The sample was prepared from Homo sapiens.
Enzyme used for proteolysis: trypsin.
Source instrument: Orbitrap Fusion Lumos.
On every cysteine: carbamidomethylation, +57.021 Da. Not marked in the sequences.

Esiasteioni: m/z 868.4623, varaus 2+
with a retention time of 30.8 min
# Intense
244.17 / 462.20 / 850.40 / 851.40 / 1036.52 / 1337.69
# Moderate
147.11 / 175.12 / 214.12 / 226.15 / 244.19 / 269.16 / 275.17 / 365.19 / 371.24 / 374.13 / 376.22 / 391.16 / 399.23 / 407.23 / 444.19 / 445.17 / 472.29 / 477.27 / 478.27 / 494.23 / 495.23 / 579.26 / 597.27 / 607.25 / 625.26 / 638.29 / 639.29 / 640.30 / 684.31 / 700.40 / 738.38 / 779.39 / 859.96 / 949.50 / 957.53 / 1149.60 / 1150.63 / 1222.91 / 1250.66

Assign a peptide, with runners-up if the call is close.
KGNVSTISGLSSQTTGAK (near certain)

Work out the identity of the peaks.
y1 147.11
y3 275.17
a4 371.24
y4 376.22
b4 399.23
y5 477.27
b7 700.40
y8 779.39
parent-NH3++ 859.96
y10 949.50
b10 957.53
y11 1036.52
y12 1149.60
y13 1250.66
y14 1337.69

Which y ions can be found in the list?
y1, y3, y4, y5, y8, y10, y11, y12, y13 and y14.